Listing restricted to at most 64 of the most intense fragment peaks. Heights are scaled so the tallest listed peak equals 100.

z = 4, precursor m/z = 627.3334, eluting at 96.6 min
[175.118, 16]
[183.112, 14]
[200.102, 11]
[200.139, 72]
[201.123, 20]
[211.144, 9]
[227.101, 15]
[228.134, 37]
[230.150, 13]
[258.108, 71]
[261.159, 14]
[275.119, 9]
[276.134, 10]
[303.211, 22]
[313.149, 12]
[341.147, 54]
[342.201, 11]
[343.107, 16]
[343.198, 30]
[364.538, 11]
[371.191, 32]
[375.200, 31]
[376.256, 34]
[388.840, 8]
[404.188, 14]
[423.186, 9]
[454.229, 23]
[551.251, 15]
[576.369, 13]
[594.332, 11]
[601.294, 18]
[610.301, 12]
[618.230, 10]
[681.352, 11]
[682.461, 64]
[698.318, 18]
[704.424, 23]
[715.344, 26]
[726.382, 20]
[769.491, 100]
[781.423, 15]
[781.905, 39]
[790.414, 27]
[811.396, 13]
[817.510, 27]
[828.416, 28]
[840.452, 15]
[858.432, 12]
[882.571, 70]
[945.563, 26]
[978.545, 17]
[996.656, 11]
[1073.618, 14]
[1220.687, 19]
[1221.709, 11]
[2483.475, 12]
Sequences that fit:
- NLFPENLVQAC[Carbamidomethyl]FQQIQTVTKK: 0.99
Modifications: carbamidomethylation on C11; Elemental formula: C112H180N30O33S; Theoretical neutral mass: 2505.3050 Da; Precursor error: -0.2 ppm; Explained intensity: 43%; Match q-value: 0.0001; Protein: Excitatory amino acid transporter 2 (SLC1A2, P43004); Position in protein: 174-194; Protein's organism: Homo sapiens; Residues whose order the peaks leave open: N1-L2, P4-E5, A10-C11, T17-V18, T19-K21
Assignments: 376.256 y3 | 576.369 y5 | 704.424 y6 | 817.510 y7 | 945.563 y8 | 1073.618 y9 | 1220.687 y10 | 726.382 y12++ | 790.414 y13++ | 228.134 b2 | 375.200 b3 | 601.294 b5 | 715.344 b6 | 828.416 b7 | 781.905 y13-NH3++ | 698.318 b6-NH3 | 811.396 b7-NH3 | 200.139 a2 | 343.198 internal-IQT | 404.188 internal-FQQ | 454.229 internal-PENL | 681.352 internal-PENLVQ

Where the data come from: organism=Homo sapiens. Recorded for this sample: material: medulla oblongata; clinical group: normal. Peptides were generated by digestion with trypsin. MS/MS on Q Exactive HF, fragmentation by HCD.